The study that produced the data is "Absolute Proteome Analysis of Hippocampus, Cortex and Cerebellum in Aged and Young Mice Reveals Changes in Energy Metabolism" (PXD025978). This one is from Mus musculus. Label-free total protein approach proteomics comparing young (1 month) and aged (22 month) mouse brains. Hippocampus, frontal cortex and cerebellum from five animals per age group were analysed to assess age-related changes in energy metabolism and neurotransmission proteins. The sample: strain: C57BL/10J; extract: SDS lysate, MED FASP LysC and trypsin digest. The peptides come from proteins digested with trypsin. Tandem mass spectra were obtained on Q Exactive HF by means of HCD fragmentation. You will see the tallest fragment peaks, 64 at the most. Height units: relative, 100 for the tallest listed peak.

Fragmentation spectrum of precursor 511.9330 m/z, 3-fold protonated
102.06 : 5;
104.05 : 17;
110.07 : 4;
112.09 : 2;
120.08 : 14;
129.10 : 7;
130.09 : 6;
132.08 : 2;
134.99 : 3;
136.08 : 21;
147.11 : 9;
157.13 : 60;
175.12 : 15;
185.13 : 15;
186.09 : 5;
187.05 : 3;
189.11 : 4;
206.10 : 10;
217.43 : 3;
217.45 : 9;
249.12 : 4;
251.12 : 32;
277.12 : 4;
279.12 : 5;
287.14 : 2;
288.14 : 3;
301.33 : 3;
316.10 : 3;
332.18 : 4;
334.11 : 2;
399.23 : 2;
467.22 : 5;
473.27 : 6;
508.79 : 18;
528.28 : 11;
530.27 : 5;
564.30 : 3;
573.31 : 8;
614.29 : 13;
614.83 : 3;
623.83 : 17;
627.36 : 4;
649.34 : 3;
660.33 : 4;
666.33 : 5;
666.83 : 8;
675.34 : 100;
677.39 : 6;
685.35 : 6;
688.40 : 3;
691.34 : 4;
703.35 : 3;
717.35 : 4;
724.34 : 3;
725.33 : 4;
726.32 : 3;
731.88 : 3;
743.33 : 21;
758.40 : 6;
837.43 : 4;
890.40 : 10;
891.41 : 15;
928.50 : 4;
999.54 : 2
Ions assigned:
* 175.12 = y1+ +R
* 473.27 = y8++
* 508.79 = y9++ +A
* 573.31 = y10++ +E
* 623.83 = y11++ +T
* 675.34 = y12++ +C
* 731.88 = y13++ +I
* 185.13 = b2+ +AI
* 288.14 = b3+ +C
* 287.14 = y2-NH3+
* 627.36 = y5-NH3+
* 758.40 = y6-NH3+
* 928.50 = y8-NH3+
* 999.54 = y9-NH3+
* 564.30 = y10-H2O++
* 614.83 = y11-H2O++
* 666.33 = y12-H2O++
* 666.83 = y12-NH3++
* 157.13 = a2+
* 316.10 = internal CTE-H2O
* 334.11 = internal CTE
* 399.23 = internal LRE
* 102.06 = E immonium
* 104.05 = M immonium
* 112.09 = R-NH3 immonium
Best candidate: AICTEAGLMALRER (99%)
Calculated mass: 1532.7803 Da
Precursor mass error: -2.0 ppm
Matched intensity: 53%
Backbone bonds with an ion: 7 of 13
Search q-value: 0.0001
Protein match: 26S proteasome regulatory subunit 4 (Psmc1, P62192)
Position in protein: 397-410
Protein's organism: Mus musculus
Precursor neutral mass: 1532.777 Da